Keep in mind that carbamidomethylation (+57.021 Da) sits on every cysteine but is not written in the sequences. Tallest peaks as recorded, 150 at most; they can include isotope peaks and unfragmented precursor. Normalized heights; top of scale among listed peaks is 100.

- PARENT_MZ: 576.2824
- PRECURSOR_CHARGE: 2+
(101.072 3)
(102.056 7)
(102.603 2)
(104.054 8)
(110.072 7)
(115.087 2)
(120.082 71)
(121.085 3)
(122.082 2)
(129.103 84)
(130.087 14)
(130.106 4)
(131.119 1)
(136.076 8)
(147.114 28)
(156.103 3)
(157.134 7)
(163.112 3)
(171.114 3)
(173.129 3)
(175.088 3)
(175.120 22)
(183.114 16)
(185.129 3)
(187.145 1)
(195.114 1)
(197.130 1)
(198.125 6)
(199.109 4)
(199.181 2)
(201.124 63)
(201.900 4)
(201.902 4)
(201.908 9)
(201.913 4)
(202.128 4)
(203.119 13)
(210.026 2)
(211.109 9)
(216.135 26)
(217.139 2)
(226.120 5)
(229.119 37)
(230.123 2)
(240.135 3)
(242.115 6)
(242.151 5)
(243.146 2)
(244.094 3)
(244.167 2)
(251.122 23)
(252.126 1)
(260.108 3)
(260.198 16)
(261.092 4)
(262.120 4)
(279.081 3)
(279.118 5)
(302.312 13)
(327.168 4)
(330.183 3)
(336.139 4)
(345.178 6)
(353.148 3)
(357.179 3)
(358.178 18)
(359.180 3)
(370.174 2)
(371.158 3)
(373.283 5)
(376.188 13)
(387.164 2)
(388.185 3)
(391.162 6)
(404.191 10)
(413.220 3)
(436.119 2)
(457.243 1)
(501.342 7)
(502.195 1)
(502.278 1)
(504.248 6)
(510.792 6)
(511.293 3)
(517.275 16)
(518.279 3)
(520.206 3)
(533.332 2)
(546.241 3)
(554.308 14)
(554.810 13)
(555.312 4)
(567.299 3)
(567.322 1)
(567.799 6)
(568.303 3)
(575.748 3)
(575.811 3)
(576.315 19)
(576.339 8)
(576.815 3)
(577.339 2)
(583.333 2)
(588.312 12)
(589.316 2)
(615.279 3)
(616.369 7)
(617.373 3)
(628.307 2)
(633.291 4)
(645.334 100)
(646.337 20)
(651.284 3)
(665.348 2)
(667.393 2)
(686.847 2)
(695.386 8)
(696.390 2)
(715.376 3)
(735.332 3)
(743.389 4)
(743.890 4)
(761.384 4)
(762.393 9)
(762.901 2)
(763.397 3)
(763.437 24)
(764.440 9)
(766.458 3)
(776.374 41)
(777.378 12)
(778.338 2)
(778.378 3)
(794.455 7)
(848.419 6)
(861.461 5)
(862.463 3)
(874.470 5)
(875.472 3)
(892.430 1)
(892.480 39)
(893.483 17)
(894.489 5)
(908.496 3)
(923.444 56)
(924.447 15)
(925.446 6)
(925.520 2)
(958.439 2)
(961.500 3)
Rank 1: EVFMGALNDR
P(correct): 99%
Elemental formula: C49H78N14O16S
Calculated mass: 1150.5441 Da
Share of listed intensity explained: 47%
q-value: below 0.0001
Protein's organism: Bos taurus
Precursor neutral mass: 1150.550 Da
Peak annotations: 102.056 = a1 | 104.054 = M immonium | 120.082 = F immonium | 121.085 = F immonium isotope | 157.134 = AL-CO internal | 175.120 = y1 | 185.129 = AL internal | 201.124 = a2 | 211.109 = b2-H2O | 229.119 = b2 | 230.123 = b2 isotope | 242.151 = GAL internal | 251.122 = FM-CO internal | 252.126 = FM-CO internal isotope | 260.108 = MGA internal | 279.118 = FM internal | 336.139 = FMG internal | 358.178 = b3-H2O | 359.180 = b3-H2O isotope | 376.188 = b3 | 387.164 = y3-NH3 | 404.191 = y3 | 517.275 = y4 | 518.279 = y4 isotope | 546.241 = b5-H2O | 588.312 = y5 | 589.316 = y5 isotope | 628.307 = y6-NH3 | 645.334 = y6 | 646.337 = y6 isotope | 776.374 = y7 | 777.378 = y7 isotope | 778.378 = y7 2nd isotope | 923.444 = y8 | 924.447 = y8 isotope | 925.446 = y8 2nd isotope

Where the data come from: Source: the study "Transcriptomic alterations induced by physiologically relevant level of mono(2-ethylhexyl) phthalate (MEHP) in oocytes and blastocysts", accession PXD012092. The sample was obtained from Bos taurus. Pooled oocytes lysed in 8 M urea, reduced, alkylated, trypsin digested, desalted on Oasis HLB; nanoAcquity UPLC with a T3 HSS C18 column and a 155 min gradient; Q Exactive HF, DDA Top20. Sample conditions: material: in vitro matured oocytes (pool of 200). Digest: trypsin.